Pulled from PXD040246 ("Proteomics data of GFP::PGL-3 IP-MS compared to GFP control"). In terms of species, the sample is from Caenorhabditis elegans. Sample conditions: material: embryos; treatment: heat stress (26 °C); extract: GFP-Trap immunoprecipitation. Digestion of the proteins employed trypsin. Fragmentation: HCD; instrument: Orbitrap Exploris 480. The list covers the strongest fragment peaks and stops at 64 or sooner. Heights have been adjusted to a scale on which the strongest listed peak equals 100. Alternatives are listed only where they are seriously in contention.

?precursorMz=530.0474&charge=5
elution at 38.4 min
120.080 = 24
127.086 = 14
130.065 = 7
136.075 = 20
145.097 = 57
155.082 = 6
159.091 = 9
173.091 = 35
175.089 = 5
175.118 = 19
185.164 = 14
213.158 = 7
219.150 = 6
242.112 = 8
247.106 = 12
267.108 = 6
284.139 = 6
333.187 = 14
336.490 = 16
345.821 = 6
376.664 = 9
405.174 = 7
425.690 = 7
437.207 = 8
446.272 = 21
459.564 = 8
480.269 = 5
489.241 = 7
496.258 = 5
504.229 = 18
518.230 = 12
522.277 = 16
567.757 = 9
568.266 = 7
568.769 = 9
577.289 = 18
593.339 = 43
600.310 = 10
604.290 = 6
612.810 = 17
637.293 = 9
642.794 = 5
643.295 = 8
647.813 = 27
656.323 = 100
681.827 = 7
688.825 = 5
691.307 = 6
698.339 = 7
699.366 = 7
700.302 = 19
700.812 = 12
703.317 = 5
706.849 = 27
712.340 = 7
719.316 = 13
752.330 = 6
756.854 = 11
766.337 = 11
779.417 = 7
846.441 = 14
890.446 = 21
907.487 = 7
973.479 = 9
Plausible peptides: {"HEHPNHPWVIDFNEKEAEFDR": "confident, 99%"}
Formula: C119H164N34O36
Theoretical neutral mass: 2645.2047 Da
Precursor mass error: -1.6 ppm
Protein match: Coatomer subunit epsilon (cope-1, O62246)
Position in protein: 265-285
Observed mass: 2645.201 Da
Order taken from the database: H1-E2, H3-H6, P7-W8, F12-K15, A17-E18, F19-D20
Interpreted peaks:
120.080 = 24 Imm-F
127.086 = 14 none
130.065 = 7 none
136.075 = 20 none
145.097 = 57 none
155.082 = 6 none
159.091 = 9 Imm-W
173.091 = 35 none
175.089 = 5 none
175.118 = 19 y1
185.164 = 14 none
213.158 = 7 none
219.150 = 6 none
242.112 = 8 b4-H2O^2
247.106 = 12 none
267.108 = 6 b2
284.139 = 6 none
333.187 = 14 none
336.490 = 16 none
345.821 = 6 b8^3
376.664 = 9 b6^2
405.174 = 7 none
425.690 = 7 none
437.207 = 8 y3
446.272 = 21 none
459.564 = 8 none
480.269 = 5 none
489.241 = 7 none
496.258 = 5 none
504.229 = 18 none
518.230 = 12 b8^2
522.277 = 16 none
567.757 = 9 b9^2
568.266 = 7 none
568.769 = 9 none
577.289 = 18 none
593.339 = 43 none
600.310 = 10 none
604.290 = 6 none
612.810 = 17 none
637.293 = 9 y5
642.794 = 5 y10^2
643.295 = 8 y10^2 M+1
647.813 = 27 none
656.323 = 100 none
681.827 = 7 b11^2
688.825 = 5 none
691.307 = 6 y11-H2O^2
698.339 = 7 none
699.366 = 7 none
700.302 = 19 y11^2
700.812 = 12 none
703.317 = 5 none
706.849 = 27 none
712.340 = 7 none
719.316 = 13 none
752.330 = 6 b6
756.854 = 11 y12^2
766.337 = 11 y6
779.417 = 7 none
846.441 = 14 none
890.446 = 21 none
907.487 = 7 none
973.479 = 9 none